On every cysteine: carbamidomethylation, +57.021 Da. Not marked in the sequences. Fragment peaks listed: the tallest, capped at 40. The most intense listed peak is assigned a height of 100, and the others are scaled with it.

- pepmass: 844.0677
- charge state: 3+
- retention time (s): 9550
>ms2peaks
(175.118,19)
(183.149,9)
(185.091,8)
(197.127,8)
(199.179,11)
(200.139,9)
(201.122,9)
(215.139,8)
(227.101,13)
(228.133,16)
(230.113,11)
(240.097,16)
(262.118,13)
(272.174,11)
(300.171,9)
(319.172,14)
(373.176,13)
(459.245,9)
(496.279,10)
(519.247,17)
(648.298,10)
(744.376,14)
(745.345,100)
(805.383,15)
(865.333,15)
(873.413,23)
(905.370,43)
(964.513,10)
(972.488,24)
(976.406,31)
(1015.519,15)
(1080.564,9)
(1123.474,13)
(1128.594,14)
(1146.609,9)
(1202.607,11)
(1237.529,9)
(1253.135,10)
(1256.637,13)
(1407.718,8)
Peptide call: EQSPLLHLDLFNFACPEAEGSR
How sure: fairly high
Calculated mass: 2529.1958 Da
Precursor mass error: -5.7 ppm
Cleavages seen: 10 of 21
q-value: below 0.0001
From protein: Coiled-coil domain-containing protein 177 (Ccdc177, Q3UHB8)
Precursor neutral mass: 2529.181 Da
Fragment assignments:
- 175.118: y1
- 319.172: y3
- 519.247: y5
- 648.298: y6
- 745.345: y7
- 373.176: y7++
- 905.370: y8
- 976.406: y9
- 1123.474: y10
- 1237.529: y11
- 1146.609: b10
- 1407.718: b12
- 240.097: b2-H2O
- 1015.519: b9-H2O
- 1128.594: b10-H2O
- 230.113: a2
- 185.091: internal-SP
- 227.101: internal-PE
- 262.118: internal-FN

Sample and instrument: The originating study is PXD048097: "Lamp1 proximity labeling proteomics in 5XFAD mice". The biological source of the sample is Mus musculus. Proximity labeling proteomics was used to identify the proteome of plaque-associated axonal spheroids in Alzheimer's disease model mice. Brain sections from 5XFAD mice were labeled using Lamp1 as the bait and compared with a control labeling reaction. The proteins were cleaved with trypsin. Run on Q Exactive, fragmented with HCD.